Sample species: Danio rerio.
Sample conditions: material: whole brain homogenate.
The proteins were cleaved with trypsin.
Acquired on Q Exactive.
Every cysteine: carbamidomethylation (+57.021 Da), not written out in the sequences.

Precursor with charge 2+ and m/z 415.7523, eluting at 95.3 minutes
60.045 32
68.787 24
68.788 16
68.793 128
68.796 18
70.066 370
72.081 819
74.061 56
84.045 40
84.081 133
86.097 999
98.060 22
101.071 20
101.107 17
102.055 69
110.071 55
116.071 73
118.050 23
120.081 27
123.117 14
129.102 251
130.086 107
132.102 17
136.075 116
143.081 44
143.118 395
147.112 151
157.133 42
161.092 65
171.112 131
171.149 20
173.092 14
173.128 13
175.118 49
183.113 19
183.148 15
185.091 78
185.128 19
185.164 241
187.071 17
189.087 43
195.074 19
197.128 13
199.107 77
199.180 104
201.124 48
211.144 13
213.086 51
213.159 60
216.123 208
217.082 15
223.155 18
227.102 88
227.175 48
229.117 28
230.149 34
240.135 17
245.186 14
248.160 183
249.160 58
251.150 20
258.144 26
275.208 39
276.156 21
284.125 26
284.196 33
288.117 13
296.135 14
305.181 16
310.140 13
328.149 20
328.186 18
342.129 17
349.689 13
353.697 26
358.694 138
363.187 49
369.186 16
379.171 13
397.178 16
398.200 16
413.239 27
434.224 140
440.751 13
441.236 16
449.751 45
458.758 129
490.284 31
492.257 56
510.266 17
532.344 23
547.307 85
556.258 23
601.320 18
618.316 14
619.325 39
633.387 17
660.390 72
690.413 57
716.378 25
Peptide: AVIIADTK, confident
Precursor mass error: -1.0 ppm; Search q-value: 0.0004; Source protein: Uncharacterized protein wu:fa03e10 (wu:fa03e10, A0A8M1QV24); Taxon: Danio rerio; Neutral mass: 829.490 Da
What each peak is: 86.097: imm(L/I); 72.081: imm(V); 143.118: a_2; 129.102: y_1-H2O; 248.160: y_2; 147.112: y_1; 434.224: y_4; 84.081: imm(K-NH3); 171.112: b_2; 130.086: y_1-NH3; 199.180: internal II-CO; 547.307: y_5; 660.390: y_6; 74.061: imm(T); 363.187: y_3; 227.175: internal II; 189.087: internal DT-CO; 157.133: internal IA-CO; 230.149: y_2-H2O; 284.196: b_3; 413.239: internal IIAD; 185.128: internal IA; 187.071: internal AD; 101.107: imm(K); 217.082: internal DT; 288.117: internal ADT
Likely interfering peptide: VLDPEGTGSIKK [z=3] - 213.159: b_2; 275.208: y_2; 328.186: b_3; 532.344: y_5; 633.387: y_6; 690.413: y_7